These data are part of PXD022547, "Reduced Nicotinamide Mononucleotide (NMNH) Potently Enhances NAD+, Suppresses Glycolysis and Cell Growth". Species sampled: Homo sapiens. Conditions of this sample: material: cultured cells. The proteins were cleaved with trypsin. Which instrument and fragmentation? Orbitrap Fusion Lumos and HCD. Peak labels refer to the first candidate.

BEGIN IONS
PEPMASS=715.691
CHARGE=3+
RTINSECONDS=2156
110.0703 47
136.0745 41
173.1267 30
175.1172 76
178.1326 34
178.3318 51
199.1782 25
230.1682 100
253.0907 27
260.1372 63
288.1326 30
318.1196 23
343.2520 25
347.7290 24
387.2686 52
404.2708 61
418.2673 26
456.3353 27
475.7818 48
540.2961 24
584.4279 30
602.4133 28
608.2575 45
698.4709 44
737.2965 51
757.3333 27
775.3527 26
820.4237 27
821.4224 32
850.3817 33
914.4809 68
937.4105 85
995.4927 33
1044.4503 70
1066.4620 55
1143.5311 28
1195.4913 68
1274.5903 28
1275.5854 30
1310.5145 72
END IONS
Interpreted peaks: y_1 at 175.1172 | y_4 at 608.2575 | y_5 at 737.2965 | y_6 at 850.3817 | y_7 at 937.4105 | y_8 at 1066.4620 | y_9 at 1195.4913 | y_10 at 1310.5145 | b_3 at 584.4279 | b_4 at 698.4709 | b_5^2 at 418.2673 | b_6^2 at 475.7818 | b_7^2 at 540.2961 | y_2-17 at 318.1196 | a_2 at 199.1782 | internal HD at 253.0907 | immonium H at 110.0703 | intact tag at 230.1682
Proposed sequence: LLK(+229.16)NHDEESLEC(+57.02)LC(+57.02)R
ID confidence: 99%
Calculated mass: 2144.0557 Da
Bonds covered: 10 of 14
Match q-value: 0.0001
Precursor neutral mass: 2144.051 Da
Order not shown by the fragments: L1-K3, C12-C14